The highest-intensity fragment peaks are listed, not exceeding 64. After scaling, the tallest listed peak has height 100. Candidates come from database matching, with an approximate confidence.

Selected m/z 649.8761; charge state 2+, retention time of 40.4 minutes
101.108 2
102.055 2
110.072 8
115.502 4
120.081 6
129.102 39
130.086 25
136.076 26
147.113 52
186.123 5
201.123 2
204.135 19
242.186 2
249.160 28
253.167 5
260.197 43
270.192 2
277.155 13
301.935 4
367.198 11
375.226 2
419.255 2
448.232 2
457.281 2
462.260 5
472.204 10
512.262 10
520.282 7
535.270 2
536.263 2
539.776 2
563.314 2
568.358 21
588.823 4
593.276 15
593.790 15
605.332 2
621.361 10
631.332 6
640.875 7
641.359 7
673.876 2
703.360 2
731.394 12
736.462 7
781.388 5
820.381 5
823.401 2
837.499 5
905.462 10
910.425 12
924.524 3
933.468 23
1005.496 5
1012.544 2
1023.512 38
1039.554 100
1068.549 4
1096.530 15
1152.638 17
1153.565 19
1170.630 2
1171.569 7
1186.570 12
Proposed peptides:
#1 IRQGLPATSDIK | very strong
Molecular formula: C56H99N17O18
Monoisotopic mass: 1297.7354 Da
Matched intensity: 50%
Bond coverage: 6 of 11
Source protein: Phospholipid-transporting ATPase IA (Atp8a1, P70704)
Residues: 196-207
Organism: Mus musculus
Observed mass: 1297.738 Da
Annotated peaks: 147.113 y1; 260.197 y2; 375.226 y3; 462.260 y4; 731.394 y7; 270.192 b2; 568.358 b5; 837.499 b8; 419.255 b8++; 924.524 b9; 1039.554 b10; 520.282 b10++; 1152.638 b11; 129.102 y1-H2O; 130.086 y1-NH3; 242.186 y2-H2O; 1012.544 y10-NH3; 253.167 b2-NH3; 640.875 prec-H2O++; 641.359 prec-NH3++; 472.204 int PATSD; 101.108 immonium K
Looks chimeric with: LYLEREEYGK [z=2] - 204.135 y2; 277.155 b2; 367.198 y3; 781.388 y6; 910.425 y7; 933.468 b7; 1023.512 y8; 1096.530 b8; 1186.570 y9

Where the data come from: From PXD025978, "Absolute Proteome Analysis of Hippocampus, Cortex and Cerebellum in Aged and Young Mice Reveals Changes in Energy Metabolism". Organism of origin: Mus musculus. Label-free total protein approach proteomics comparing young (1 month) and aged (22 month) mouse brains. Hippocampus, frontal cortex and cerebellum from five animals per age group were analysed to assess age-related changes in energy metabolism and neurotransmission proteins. Sample details: strain: C57BL/10J; extract: SDS lysate, MED FASP LysC and trypsin digest. Digested with trypsin. Acquisition: HCD on Q Exactive HF.